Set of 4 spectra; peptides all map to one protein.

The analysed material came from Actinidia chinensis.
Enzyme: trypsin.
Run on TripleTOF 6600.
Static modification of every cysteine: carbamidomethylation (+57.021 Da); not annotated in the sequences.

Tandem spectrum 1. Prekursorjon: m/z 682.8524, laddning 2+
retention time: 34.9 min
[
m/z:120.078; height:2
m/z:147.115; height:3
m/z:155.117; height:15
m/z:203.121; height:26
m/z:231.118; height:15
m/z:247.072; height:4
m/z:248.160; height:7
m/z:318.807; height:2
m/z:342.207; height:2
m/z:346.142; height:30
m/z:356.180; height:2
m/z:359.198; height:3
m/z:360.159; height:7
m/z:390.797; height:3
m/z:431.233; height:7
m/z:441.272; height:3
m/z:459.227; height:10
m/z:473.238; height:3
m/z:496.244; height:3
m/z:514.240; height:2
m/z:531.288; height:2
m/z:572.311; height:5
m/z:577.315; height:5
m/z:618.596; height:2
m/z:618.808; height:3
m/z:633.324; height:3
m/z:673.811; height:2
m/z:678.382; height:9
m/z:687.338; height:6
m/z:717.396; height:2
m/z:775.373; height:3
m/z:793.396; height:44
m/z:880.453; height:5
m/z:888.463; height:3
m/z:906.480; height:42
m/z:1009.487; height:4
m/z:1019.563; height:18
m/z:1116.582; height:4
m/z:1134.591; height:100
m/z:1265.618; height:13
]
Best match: VMDLLDTSLETK
Confidence: confident, 99%
Not ruled out: none in contention
Explained peaks: 147.115 = y1, 248.160 = y2, 577.315 = y5, 793.396 = y7, 906.480 = y8, 1019.563 = y9, 1134.591 = y10, 1265.618 = y11, 633.324 = y11++, 231.118 = b2, 346.142 = b3, 459.227 = b4, 572.311 = b5, 687.338 = b6, 359.198 = y3-H2O, 775.373 = y7-H2O, 888.463 = y8-H2O, 1116.582 = y10-H2O, 203.121 = a2, 431.233 = a4, 247.072 = int(MD), 360.159 = int(MDL)

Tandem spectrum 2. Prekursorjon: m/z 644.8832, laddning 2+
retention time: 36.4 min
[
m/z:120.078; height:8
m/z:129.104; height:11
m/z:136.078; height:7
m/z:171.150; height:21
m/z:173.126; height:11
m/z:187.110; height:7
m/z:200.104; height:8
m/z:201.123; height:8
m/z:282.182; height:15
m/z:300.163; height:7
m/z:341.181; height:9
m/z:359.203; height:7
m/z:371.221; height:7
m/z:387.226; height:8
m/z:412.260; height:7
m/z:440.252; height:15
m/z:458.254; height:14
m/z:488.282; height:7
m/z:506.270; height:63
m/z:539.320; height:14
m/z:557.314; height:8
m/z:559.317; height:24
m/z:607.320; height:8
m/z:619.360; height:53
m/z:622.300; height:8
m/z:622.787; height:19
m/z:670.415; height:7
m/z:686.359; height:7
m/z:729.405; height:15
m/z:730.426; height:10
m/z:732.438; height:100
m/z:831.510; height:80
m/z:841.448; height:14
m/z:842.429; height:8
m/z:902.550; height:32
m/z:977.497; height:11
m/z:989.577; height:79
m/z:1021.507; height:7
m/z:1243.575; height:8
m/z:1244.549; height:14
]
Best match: VSISAVIIPAYR
Confidence: confident, 99%
Not ruled out: none in contention
Explained peaks: 506.270 = y4, 619.360 = y5, 732.438 = y6, 831.510 = y7, 902.550 = y8, 989.577 = y9, 187.110 = b2, 387.226 = b4, 458.254 = b5, 670.415 = b7, 282.182 = b3-H2O, 440.252 = b5-H2O, 539.320 = b6-H2O, 201.123 = int(SI), 136.078 = Y immonium

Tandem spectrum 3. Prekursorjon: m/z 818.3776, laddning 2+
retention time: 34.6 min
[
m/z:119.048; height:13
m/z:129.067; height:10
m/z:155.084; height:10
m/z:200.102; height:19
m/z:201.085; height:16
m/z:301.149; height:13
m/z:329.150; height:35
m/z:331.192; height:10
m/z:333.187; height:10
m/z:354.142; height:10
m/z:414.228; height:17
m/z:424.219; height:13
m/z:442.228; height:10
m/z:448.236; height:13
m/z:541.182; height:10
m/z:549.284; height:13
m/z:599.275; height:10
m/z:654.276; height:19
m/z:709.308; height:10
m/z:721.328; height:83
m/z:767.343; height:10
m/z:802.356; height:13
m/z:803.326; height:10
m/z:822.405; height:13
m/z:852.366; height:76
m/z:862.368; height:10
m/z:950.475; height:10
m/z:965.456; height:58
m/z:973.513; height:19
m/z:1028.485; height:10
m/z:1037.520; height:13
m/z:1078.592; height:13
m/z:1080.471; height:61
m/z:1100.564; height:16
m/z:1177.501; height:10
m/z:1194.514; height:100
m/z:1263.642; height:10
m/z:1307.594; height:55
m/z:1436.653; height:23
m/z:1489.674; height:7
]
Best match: GAAEINDLMGDTWSR
Confidence: confident, 99%
Not ruled out: none in contention
Explained peaks: 448.236 = y3, 549.284 = y4, 721.328 = y6, 852.366 = y7, 965.456 = y8, 1080.471 = y9, 1194.514 = y10, 1307.594 = y11, 1436.653 = y12, 129.067 = b2, 200.102 = b3, 329.150 = b4, 442.228 = b5, 1177.501 = y10-NH3, 1489.674 = y13-H2O, 424.219 = b5-H2O, 654.276 = b7-NH3, 767.343 = b8-NH3, 301.149 = a4

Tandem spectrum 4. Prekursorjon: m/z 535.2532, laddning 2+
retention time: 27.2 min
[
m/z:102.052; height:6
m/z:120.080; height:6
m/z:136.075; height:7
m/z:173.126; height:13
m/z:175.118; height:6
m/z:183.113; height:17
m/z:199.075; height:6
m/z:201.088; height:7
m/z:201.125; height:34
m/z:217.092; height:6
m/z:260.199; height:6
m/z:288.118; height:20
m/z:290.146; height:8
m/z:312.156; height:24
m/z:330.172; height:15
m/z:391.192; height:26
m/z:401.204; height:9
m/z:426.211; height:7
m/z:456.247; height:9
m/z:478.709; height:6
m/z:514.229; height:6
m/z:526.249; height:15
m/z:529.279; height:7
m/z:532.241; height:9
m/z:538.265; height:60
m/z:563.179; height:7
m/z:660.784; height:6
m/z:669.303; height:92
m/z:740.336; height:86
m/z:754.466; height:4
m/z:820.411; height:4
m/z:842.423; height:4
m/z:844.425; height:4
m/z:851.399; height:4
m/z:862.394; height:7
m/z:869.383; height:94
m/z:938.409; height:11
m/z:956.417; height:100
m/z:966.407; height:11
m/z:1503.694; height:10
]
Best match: LSEAMFTDR
Confidence: confident, 99%
Not ruled out: none in contention
Explained peaks: 175.118 = y1, 290.146 = y2, 391.192 = y3, 538.265 = y4, 669.303 = y5, 740.336 = y6, 869.383 = y7, 956.417 = y8, 478.709 = y8++, 201.125 = b2, 330.172 = b3, 401.204 = b4, 532.241 = b5, 938.409 = y8-H2O, 183.113 = b2-H2O, 312.156 = b3-H2O, 514.229 = b5-H2O, 173.126 = a2, 526.249 = precursor-H2O++, 201.088 = int(EA), 288.118 = int(SEA), 120.080 = F immonium

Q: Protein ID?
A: Exocyst subunit Exo70 family protein (CEY00_Acc05553, A0A2R6RJV9).

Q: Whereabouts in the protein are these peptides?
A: LSEAMFTDR (327-335), VMDLLDTSLETK (509-520), GAAEINDLMGDTWSR (547-561), VSISAVIIPAYR (636-647).

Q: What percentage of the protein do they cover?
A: Covered residues: 48/694 (7%).